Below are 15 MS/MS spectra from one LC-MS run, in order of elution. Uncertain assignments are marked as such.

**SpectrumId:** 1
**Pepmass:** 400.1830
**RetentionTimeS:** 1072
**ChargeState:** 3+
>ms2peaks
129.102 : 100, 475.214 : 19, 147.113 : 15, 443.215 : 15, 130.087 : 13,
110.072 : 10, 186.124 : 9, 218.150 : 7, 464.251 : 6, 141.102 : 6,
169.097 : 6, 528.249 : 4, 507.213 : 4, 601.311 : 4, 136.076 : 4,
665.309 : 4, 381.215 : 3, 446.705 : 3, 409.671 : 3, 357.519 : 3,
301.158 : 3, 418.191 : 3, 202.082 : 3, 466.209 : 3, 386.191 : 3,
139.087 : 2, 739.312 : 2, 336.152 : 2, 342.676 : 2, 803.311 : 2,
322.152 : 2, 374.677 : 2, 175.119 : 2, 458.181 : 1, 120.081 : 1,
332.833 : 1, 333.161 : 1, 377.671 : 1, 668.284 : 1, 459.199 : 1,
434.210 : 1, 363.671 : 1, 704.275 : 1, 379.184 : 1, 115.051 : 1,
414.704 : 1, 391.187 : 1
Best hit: GKGGSM[Oxidation]HM[Oxidation]YAK (0.99)
Mods: oxidation on M6 and oxidation on M8; Molecular formula: C49H79N15O16S2; Bond coverage: 6 of 10
Assignments: 110.072 is Imm-H, 129.102 is y1-H2O, 130.087 is y1-NH3, 136.076 is Imm-Y, 147.113 is y1, 169.097 is b2-NH3, 186.124 is b2, 202.082 is int(GGS), 218.150 is y2, 301.158 is y5-CH4SO++, 333.161 is y5++, 336.152 is b7++, 381.215 is y3, 409.671 is b8++, 464.251 is y4-CH4SO, 475.214 is y9-CH4SO++, 507.213 is y9++, 528.249 is y4, 601.311 is y5-CH4SO, 665.309 is y5

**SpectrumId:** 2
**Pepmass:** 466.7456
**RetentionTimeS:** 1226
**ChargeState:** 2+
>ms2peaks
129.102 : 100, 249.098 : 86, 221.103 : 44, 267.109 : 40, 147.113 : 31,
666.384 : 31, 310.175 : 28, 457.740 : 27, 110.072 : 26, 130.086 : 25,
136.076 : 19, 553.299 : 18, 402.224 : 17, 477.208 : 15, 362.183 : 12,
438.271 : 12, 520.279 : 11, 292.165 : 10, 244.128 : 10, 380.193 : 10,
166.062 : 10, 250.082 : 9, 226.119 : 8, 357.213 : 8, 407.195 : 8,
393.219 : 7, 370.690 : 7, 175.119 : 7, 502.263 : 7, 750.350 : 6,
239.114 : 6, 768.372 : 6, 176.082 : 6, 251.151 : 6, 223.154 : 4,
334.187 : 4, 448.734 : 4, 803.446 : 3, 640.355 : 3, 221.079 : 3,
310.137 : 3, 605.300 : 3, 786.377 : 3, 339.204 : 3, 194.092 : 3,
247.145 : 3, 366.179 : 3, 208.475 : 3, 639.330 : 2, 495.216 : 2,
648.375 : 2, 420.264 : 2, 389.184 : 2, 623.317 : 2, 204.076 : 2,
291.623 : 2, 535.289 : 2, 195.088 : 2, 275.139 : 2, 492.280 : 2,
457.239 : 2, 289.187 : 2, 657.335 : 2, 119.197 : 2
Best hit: EHIDKYK (0.99)
Mods: none; Molecular formula: C42H65N11O13; Bond coverage: 6 of 6
Assignments: 110.072 is Imm-H, 129.102 is y1-H2O, 130.086 is y1-NH3, 136.076 is Imm-Y, 147.113 is y1, 223.154 is int(HI-CO), 239.114 is a2, 244.128 is int(DK), 249.098 is b2-H2O, 251.151 is int(HI), 267.109 is b2, 292.165 is y2-H2O, 310.175 is y2, 357.213 is int(IDK), 362.183 is b3-H2O, 366.179 is int(HID), 380.193 is b3, 393.219 is y6-H2O++, 402.224 is y6++, 407.195 is int(DKY), 420.264 is y3-H2O, 438.271 is y3, 457.740 is parent-H2O++, 477.208 is b4-H2O, 495.216 is b4, 520.279 is int(IDKY), 535.289 is y4-H2O, 553.299 is y4, 605.300 is b5-H2O, 623.317 is b5, 648.375 is y5-H2O, 666.384 is y5, 768.372 is b6-H2O, 786.377 is b6, 803.446 is y6

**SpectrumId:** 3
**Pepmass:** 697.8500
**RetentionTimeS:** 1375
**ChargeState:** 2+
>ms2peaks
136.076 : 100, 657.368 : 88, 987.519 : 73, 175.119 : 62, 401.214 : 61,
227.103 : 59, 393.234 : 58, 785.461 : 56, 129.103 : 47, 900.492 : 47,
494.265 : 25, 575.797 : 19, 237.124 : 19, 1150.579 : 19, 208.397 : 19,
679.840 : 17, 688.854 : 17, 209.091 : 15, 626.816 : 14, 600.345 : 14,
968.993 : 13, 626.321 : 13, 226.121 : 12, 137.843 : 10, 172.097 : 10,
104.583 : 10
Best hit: [Acetyl]-TTYSDKGAKPER (0.99)
Mods: acetylation on the N-terminus; Molecular formula: C59H95N17O22; Bond coverage: 9 of 11
Assignments: 136.076 is Imm-Y, 175.119 is y1, 227.103 is b2-H2O, 393.234 is y7++, 401.214 is y3, 494.265 is y9++, 575.797 is y10++, 600.345 is y5, 626.321 is y11++, 657.368 is y6, 785.461 is y7, 900.492 is y8, 987.519 is y9, 1150.579 is y10

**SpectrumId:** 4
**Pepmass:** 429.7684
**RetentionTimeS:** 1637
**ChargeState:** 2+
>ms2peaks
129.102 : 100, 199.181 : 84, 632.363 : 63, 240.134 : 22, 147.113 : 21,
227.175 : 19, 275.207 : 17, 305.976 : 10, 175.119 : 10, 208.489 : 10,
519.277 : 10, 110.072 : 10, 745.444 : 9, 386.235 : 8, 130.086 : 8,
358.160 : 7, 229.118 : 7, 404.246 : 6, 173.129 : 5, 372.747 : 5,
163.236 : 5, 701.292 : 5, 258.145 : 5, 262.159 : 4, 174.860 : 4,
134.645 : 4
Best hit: LIIDEKK (0.99)
Mods: none; Molecular formula: C39H71N9O12; Bond coverage: 6 of 6
Assignments: 129.102 is y1-H2O, 130.086 is y1-NH3, 147.113 is y1, 199.181 is a2, 227.175 is b2, 229.118 is int(ID), 240.134 is int(EK-H2O), 258.145 is int(EK), 275.207 is y2, 358.160 is int(IDE), 386.235 is y3-H2O, 404.246 is y3, 519.277 is y4, 632.363 is y5, 745.444 is y6

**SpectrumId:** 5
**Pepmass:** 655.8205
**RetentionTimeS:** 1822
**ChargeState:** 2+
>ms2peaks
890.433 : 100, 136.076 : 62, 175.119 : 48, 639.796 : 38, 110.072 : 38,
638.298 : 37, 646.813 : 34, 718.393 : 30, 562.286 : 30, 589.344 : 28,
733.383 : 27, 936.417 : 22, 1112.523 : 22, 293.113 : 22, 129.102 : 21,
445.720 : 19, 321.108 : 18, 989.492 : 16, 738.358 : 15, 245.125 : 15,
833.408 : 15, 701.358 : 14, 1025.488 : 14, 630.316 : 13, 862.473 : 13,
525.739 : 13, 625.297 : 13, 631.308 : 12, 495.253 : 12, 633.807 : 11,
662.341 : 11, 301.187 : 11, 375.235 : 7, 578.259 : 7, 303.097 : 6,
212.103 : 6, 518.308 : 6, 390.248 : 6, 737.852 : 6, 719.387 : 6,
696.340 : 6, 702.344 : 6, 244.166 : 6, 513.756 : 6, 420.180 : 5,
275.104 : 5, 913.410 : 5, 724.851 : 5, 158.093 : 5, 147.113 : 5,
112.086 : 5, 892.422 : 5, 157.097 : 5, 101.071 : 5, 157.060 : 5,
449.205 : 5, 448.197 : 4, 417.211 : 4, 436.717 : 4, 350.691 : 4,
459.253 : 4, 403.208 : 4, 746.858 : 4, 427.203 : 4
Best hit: KFVC[Carbamidomethyl]PEC[Carbamidomethyl]SKR (0.85)
Mods: carbamidomethylation on C4 and carbamidomethylation on C7; Molecular formula: C55H91N17O16S2; Bond coverage: 3 of 9
Assignments: 112.086 is Imm-R-NH3, 158.093 is y1-NH3, 175.119 is y1, 375.235 is b3, 390.248 is y3, 646.813 is parent-H2O++, 936.417 is y7

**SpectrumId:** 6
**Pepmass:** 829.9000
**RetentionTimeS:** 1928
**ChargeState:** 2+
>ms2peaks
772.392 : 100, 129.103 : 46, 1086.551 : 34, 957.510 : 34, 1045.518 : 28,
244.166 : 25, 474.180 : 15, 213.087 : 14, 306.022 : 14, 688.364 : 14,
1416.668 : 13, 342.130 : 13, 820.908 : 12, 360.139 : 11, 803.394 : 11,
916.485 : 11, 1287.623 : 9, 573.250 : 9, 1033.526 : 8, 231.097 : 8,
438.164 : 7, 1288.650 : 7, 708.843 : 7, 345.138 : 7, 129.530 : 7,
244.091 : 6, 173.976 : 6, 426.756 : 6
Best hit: [Acetyl]-STENVEGKPSNLGER (0.90)
Mods: acetylation on the N-terminus; Molecular formula: C67H111N21O28; Bond coverage: 6 of 14
Assignments: 213.087 is b2-H2O, 231.097 is b2, 244.091 is int(EN), 342.130 is b3-H2O, 345.138 is int(TEN), 360.139 is b3, 474.180 is b4, 573.250 is b5, 772.392 is y7, 957.510 is y9, 1086.551 is y10

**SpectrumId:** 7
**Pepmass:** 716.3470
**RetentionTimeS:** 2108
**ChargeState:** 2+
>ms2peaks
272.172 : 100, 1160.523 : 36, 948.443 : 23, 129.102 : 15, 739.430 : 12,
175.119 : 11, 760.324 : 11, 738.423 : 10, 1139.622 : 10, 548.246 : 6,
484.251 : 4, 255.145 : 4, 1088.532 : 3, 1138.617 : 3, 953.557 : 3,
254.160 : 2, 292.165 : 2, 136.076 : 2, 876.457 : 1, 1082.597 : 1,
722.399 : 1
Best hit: LTADFREDPDPR (0.90)
Mods: none; Molecular formula: C61H94N18O22; Bond coverage: 3 of 11
Assignments: 175.119 is y1, 254.160 is y2-H2O, 255.145 is y2-NH3, 272.172 is y2, 484.251 is y4, 548.246 is int(DFRE), 948.443 is b8, 1160.523 is b10

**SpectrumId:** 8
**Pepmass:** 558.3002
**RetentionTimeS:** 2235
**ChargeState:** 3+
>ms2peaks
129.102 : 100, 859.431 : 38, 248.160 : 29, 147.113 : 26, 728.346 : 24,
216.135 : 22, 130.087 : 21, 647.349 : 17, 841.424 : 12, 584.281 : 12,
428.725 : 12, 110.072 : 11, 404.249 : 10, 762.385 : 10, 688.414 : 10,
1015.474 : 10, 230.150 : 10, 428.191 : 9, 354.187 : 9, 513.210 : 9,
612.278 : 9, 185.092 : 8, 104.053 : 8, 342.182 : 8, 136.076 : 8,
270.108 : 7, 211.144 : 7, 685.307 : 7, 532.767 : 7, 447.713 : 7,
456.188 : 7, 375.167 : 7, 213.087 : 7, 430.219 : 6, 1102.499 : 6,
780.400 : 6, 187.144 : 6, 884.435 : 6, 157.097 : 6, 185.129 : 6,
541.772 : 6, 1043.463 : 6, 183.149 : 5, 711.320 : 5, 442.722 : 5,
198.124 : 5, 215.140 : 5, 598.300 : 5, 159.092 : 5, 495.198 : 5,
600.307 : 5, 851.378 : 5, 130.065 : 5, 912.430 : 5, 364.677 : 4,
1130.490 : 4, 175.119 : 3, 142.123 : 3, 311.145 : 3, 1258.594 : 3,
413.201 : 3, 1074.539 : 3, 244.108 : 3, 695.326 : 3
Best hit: ITGGRDFHTPIMVTK (0.99)
Mods: none; Molecular formula: C74H121N21O21S; Bond coverage: 8 of 14
Assignments: 104.053 is Imm-M, 110.072 is Imm-H, 129.102 is y1-H2O, 130.087 is y1-NH3, 147.113 is y1, 187.144 is a2, 215.140 is b2, 230.150 is y2-H2O, 248.160 is y2, 342.182 is int(PIM), 442.722 is b8++, 532.767 is b10-H2O++, 541.772 is b10++, 600.307 is b6, 688.414 is y6, 780.400 is y14++, 884.435 is b8

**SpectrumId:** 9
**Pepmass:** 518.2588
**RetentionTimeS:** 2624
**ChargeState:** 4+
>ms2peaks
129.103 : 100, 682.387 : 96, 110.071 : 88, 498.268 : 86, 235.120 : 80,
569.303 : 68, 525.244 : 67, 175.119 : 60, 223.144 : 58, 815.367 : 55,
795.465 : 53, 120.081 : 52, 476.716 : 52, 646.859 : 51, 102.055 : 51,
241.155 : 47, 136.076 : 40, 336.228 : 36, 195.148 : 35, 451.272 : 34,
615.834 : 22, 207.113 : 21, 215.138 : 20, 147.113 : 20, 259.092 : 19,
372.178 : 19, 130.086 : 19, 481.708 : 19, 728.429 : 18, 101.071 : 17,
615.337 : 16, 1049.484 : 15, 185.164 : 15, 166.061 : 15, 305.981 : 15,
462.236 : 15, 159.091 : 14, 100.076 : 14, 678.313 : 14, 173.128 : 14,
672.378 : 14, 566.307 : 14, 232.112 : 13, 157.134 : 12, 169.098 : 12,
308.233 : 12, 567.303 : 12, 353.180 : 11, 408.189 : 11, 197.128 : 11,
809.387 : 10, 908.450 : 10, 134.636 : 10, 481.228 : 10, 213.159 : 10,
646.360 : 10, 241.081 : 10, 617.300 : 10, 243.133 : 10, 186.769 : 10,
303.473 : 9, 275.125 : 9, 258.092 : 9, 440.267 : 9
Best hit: KFFQEEVIPHHSEWEK (0.99)
Mods: none; Molecular formula: C97H136N24O27; Bond coverage: 8 of 15
Assignments: 101.071 is Imm-Q, 102.055 is Imm-E, 110.071 is Imm-H, 120.081 is Imm-F, 129.103 is y1-H2O, 130.086 is y1-NH3, 147.113 is y1, 159.091 is Imm-W, 372.178 is int(PHH), 408.189 is y6++, 462.236 is y3, 476.716 is y7++, 525.244 is y8++, 678.313 is y5, 809.387 is b6, 815.367 is y6, 908.450 is b7, 1049.484 is y8

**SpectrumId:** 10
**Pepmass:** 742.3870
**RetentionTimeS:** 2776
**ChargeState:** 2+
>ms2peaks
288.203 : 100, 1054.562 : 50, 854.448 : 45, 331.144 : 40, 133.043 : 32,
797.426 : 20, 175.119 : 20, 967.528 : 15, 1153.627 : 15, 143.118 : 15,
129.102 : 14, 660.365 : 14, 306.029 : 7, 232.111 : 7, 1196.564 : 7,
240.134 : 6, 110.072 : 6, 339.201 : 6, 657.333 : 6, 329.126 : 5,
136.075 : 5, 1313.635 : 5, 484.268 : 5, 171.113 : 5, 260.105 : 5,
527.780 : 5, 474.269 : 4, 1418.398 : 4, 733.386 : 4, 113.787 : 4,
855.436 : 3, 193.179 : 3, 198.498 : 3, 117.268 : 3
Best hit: GIC[Carbamidomethyl]VSLGHSVADLR (0.99)
Mods: carbamidomethylation on C3; Molecular formula: C62H106N20O20S; Bond coverage: 10 of 13
Assignments: 110.072 is Imm-H, 133.043 is Imm-C(cam), 143.118 is a2, 171.113 is b2, 175.119 is y1, 232.111 is int(C[Carbamidomethyl]V-CO), 260.105 is int(C[Carbamidomethyl]V), 288.203 is y2, 331.144 is b3, 474.269 is y4, 484.268 is y9++, 527.780 is y10++, 657.333 is y12++, 660.365 is y6, 733.386 is parent-H2O++, 797.426 is y7, 854.448 is y8, 967.528 is y9, 1054.562 is y10, 1153.627 is y11, 1196.564 is b12

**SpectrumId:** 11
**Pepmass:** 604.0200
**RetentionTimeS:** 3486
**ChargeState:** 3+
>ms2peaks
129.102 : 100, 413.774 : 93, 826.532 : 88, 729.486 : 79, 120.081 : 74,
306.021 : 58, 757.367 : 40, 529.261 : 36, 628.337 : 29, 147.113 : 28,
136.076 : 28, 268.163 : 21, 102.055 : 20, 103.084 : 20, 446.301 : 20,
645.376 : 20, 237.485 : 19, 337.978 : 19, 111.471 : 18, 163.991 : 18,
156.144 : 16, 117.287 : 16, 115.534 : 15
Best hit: DGEKVVEINPGLLVTVK (0.90)
Mods: none; Molecular formula: C81H140N20O26; Bond coverage: 7 of 16
Assignments: 102.055 is Imm-E, 129.102 is y1-H2O, 147.113 is y1, 268.163 is int(PGL), 413.774 is y8++, 446.301 is y4, 529.261 is b5, 628.337 is b6, 729.486 is y7, 757.367 is b7, 826.532 is y8

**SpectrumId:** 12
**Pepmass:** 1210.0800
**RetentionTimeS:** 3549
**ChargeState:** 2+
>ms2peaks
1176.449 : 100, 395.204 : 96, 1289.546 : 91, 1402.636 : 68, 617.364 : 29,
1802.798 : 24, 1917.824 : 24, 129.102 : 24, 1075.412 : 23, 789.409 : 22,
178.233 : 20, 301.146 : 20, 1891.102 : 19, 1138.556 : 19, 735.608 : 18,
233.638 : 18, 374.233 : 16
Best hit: KFLLDGDEVIITGYC[Carbamidomethyl]QGDGYR (0.90)
Mods: carbamidomethylation on C15; Molecular formula: C107H163N27O35S; Bond coverage: 7 of 20
Assignments: 395.204 is y3, 617.364 is b5, 789.409 is b7, 1075.412 is y9, 1289.546 is y11, 1402.636 is y12, 1802.798 is y16, 1917.824 is y17

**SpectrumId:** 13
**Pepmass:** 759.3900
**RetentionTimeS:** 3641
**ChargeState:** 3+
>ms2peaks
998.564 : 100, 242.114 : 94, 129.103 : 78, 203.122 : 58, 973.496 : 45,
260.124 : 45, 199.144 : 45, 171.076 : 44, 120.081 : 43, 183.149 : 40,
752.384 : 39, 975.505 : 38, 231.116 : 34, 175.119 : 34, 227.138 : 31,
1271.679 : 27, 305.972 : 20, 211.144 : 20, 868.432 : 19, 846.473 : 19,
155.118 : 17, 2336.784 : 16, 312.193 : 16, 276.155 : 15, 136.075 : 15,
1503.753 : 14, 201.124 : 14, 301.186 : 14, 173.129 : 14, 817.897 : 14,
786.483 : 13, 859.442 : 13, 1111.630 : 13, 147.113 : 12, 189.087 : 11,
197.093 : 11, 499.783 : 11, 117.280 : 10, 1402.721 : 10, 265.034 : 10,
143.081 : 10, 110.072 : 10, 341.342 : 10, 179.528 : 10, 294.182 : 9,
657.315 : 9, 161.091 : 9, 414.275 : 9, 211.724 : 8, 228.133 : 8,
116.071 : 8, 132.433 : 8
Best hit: STAAPLTMTMC[Carbamidomethyl]LPDLKEIQR (0.99)
Mods: carbamidomethylation on C11; Molecular formula: C96H166N26O31S3; Bond coverage: 12 of 19
Assignments: 143.081 is int(AA), 161.091 is a2, 171.076 is b2-H2O, 175.119 is y1, 183.149 is int(PL-CO), 189.087 is b2, 211.144 is int(PL), 242.114 is b3-H2O, 260.124 is b3, 294.182 is int(PLT-H2O), 312.193 is int(PLT), 499.783 is y8++, 752.384 is y12++, 786.483 is y6, 817.897 is y13++, 868.432 is y14++, 973.496 is y16++, 998.564 is y8, 1111.630 is y9, 1271.679 is y10, 1402.721 is y11, 1503.753 is y12

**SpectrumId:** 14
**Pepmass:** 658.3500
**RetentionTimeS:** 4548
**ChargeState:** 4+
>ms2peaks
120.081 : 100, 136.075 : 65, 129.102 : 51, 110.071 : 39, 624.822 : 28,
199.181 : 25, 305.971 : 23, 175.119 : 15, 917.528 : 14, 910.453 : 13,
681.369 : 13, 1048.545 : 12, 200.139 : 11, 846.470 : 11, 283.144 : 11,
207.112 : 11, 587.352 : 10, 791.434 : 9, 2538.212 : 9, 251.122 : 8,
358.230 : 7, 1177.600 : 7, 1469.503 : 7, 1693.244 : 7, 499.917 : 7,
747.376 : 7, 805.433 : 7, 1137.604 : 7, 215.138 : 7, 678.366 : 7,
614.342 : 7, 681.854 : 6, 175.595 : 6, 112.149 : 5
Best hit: LLVEHQAISFMLAEMAMKVELAR (0.90)
Mods: none; Molecular formula: C117H196N30O32S3; Bond coverage: 9 of 22
Assignments: 110.071 is Imm-H, 120.081 is Imm-F, 175.119 is y1, 199.181 is a2, 358.230 is y6++, 587.352 is y5, 624.822 is y11++, 681.369 is y12++, 791.434 is b7, 917.528 is y8, 1048.545 is y9, 1177.600 is y10

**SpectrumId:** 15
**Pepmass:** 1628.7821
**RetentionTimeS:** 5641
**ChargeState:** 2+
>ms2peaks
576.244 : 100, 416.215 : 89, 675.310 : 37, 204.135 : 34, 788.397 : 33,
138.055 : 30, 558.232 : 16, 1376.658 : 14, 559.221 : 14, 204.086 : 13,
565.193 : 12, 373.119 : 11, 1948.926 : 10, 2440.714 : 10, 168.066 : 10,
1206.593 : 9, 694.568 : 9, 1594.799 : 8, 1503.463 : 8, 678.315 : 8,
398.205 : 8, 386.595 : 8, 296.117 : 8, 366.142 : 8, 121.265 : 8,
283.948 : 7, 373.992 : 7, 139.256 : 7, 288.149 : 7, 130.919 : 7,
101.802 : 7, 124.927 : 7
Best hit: NYDGDVQSDILAQGFGSLGLMTSVLVC[Carbamidomethyl]PDGK (0.60)
Assignments: 204.135 is y2, 373.119 is int(C[Carbamidomethyl]PD), 398.205 is y4-H2O, 416.215 is y4, 558.232 is y5-H2O, 559.221 is y5-NH3, 565.193 is b5, 576.244 is y5, 675.310 is y6, 788.397 is y7, 1206.593 is y11

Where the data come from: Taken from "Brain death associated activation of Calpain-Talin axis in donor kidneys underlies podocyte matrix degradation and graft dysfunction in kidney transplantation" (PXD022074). The sample was prepared from Homo sapiens. Recorded for this sample: run type: fraction series; material: kidney cortex biopsy, pooled; fraction: gel slice 15. Digestion protease: trypsin. Measurements were performed with Q Exactive HF as the instrument.